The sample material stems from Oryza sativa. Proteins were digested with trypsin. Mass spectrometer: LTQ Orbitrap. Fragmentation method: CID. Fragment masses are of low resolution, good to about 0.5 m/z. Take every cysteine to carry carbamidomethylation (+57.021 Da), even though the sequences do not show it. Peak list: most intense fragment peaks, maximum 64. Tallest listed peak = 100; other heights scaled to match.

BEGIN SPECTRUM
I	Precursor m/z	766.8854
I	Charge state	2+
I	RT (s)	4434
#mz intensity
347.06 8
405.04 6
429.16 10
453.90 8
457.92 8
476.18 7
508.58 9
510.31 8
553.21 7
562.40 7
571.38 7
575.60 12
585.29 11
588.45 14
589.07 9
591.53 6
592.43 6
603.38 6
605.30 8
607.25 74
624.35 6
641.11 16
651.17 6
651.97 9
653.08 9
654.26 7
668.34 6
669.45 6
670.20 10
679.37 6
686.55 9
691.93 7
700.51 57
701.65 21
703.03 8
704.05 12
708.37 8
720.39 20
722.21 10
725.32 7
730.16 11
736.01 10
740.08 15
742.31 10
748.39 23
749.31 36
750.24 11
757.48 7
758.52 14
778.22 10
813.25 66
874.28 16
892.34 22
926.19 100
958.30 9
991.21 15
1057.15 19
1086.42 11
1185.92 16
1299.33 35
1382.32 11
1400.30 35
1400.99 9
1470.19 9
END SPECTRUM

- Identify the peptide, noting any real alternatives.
  1) AANGDIVTAIMELTN	99%

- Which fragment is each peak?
  b10 = 926.19, y5 = 607.25, b9 = 813.25, b14 = 1400.30, b13 = 1299.33, y8 = 892.34, b11 = 1057.15, y8-H2O = 874.28, b7 = 641.11, y9 = 991.21, b14-H2O = 1382.32, y10-H2O = 1086.42, b8 = 742.31, b5 = 429.16, y5-H2O = 589.07, y6-NH3 = 703.03, y3 = 347.06, y4-H2O = 457.92, y4 = 476.18

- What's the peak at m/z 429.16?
  The signal at m/z 429.16 corresponds to b5, namely the first 5 residues (AANGD), charge 1+.

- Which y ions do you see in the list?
  y3, y4, y5, y8 and y9.